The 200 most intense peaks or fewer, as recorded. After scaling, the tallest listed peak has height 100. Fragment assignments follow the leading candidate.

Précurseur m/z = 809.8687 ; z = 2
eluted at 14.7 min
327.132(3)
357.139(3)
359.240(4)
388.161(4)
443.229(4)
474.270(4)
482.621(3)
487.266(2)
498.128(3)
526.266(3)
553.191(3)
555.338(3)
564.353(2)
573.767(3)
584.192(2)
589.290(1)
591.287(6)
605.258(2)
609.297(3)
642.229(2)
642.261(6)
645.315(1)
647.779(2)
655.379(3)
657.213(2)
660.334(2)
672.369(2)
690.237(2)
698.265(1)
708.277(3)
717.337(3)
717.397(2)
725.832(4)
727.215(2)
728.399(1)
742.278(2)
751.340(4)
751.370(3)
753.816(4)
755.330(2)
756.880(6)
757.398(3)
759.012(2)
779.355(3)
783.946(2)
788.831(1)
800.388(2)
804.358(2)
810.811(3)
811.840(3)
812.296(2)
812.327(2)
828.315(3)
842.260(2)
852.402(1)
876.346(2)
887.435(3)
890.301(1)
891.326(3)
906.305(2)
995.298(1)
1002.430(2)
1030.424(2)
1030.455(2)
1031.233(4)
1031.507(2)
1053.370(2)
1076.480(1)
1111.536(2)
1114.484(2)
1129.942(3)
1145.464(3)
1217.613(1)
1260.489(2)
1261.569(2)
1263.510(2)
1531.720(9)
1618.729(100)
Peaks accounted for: 359.240 y3, 443.229 y8-H2O(2+), 474.270 y4, 573.767 y11(2+), 589.290 y5, 609.297 y12(2+), 642.229 b7-NH3, 660.334 y6, 698.265 b8-H2O, 1030.455 b11, 1031.507 y10, 1145.464 b12, 1260.489 b13, 1618.729 precursor
Possible sequences:
1. GETNADAGDKAN[+0.9840]DAIR (70%)
Precursor neutral mass: 1617.723 Da

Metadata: The sample is from Caulobacter vibrioides NA1000. Sample details: strain: NA1000; material: whole cells. Digestion of the proteins employed trypsin. The instrument was timsTOF Pro.